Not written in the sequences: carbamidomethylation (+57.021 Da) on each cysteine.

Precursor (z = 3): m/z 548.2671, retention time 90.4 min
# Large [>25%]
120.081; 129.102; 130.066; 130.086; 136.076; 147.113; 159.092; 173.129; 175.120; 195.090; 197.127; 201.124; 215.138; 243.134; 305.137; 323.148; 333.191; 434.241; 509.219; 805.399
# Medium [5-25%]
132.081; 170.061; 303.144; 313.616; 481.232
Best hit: HGQWESIEIETWK - almost certain
Modified residues: none; Molecular formula: C75H107N19O23; Calculated monoisotopic mass: 1641.7787 Da; Cleavages seen: 7 of 12; From protein: Ribosome maturation factor RimM (rimM, B4EUW5); Protein positions: 52-64; Species: Proteus mirabilis; Residues the ladder does not order: H1-G2, E5-I7, E8-E10
Fragment assignments:
- y1-18, 129.102
- y1-17, 130.086
- y1, 147.113
- imm W, 159.092
- int SI-28, 173.129
- b2, 195.090
- int SI, 201.124
- int IE-28, 215.138
- int IE, 243.134
- b3-18, 305.137
- b3, 323.148
- y2, 333.191
- y3, 434.241
- a4, 481.232
- b4, 509.219
- y6, 805.399

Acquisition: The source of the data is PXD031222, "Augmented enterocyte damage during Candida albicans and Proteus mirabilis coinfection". Organisms in this study: Candida albicans and Proteus mirabilis HI4320. Sample details: strain: HI4320; medium: KBM cell culture medium; treatment: none (unconditioned medium); time: 5 h. Proteolysis was carried out with trypsin. What were the spectra measured on? Q Exactive HF.